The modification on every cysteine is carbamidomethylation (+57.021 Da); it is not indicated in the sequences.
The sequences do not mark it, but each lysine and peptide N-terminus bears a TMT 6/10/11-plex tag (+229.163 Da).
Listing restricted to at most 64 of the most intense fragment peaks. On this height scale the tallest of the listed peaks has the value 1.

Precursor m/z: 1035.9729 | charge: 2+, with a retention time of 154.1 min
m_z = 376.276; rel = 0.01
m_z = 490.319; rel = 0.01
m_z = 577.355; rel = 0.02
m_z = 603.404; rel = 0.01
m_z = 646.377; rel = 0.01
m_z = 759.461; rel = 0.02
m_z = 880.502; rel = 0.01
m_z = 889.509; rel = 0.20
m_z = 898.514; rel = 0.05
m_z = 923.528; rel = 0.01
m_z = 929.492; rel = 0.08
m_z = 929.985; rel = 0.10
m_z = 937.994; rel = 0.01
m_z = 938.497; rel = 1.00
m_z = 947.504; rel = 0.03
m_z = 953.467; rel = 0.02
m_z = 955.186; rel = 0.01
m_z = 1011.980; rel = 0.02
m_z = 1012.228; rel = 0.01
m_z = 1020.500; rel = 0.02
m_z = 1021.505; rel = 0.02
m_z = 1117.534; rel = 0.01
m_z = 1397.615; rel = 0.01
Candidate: YALS(ph)LYS(ph)NS(ph)LNK 0.85
Modifications: phosphorylation on S4, phosphorylation on S7 and phosphorylation on S9
Molecular formula: C78[13C]8H140N17[15N]2O33P3
Precursor mass error: +1.4 ppm
Intensity explained: 9%
Cleavages seen: 5 of 11
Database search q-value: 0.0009
Protein: Bifunctional glucose-6-phosphate 1-dehydrogenase/6-phosphogluconolactonase (GluPho, Q8IKU0)
Position in protein: 324-335
Organism: Plasmodium falciparum
Peak identities: [(1021.505, "b6 isotope"), (577.355, "b3"), (953.467, "y6-H3PO4"), (1020.500, "b6"), (759.461, "b5-H3PO4"), (376.276, "y1"), (646.377, "b4-H3PO4"), (490.319, "y2"), (603.404, "y3")]

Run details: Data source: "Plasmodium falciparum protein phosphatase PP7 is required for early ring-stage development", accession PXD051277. The specimen is from Plasmodium falciparum 3D7. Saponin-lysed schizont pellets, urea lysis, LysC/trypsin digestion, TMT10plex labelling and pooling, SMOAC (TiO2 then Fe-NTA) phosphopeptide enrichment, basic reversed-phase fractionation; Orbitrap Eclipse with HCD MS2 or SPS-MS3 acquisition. Recorded for this sample: strain: 3D7 DiCre PP7-HA:loxP; material: schizonts (saponin-lysed parasite pellet); medium: RPMI 1640 with Albumax II in human erythrocytes; extract: SMOAC phosphopeptide enrichment, basic reversed-phase fractionation; tmt channels: vehicle (DMSO) vs rapamycin-induced PP7 disruption, 5 each; fraction: fraction 4. Protease for the digest: trypsin. Acquisition: CID on Orbitrap Eclipse.